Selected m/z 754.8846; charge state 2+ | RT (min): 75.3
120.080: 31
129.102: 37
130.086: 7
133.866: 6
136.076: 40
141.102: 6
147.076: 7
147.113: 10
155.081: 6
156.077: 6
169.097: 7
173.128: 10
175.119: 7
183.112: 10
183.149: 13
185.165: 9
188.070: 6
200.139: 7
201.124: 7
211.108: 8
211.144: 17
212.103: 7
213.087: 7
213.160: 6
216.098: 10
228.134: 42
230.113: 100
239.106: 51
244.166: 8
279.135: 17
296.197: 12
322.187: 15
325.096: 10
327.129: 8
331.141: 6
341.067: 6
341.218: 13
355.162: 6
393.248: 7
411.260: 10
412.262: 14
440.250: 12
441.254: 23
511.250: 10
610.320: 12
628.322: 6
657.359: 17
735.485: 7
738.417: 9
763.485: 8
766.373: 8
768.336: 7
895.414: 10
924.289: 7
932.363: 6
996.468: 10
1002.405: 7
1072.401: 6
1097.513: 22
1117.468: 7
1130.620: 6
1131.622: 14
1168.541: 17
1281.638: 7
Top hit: INLATTELESDFR, confident, 99%
Formula: C65H105N17O24; Explained intensity: 23%; Neutral mass: 1507.755 Da; Specificity: one end was not made by the enzyme
Fragment annotation: 120.080 [imm. F]; 175.119 [y1]; 200.139 [a2]; 211.108 [b2-NH3]; 228.134 [b2]; 322.187 [y2]; 341.218 [b3]; 766.373 [y6]; 895.414 [y7]; 996.468 [y8]; 1097.513 [y9]; 1168.541 [y10]; 1281.638 [y11]

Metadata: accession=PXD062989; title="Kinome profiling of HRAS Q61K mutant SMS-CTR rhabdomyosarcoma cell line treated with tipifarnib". organism=Homo sapiens. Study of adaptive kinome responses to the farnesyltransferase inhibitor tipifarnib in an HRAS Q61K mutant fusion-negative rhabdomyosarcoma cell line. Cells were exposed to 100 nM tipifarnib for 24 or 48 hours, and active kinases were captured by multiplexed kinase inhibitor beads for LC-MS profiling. Sample details: strain: SMS-CTR; material: rhabdomyosarcoma cell line; genotype: HRAS Q61K mutant; extract: multiplexed kinase inhibitor bead enrichment. The protease here was trypsin. Which instrument and fragmentation? Q Exactive HF and HCD.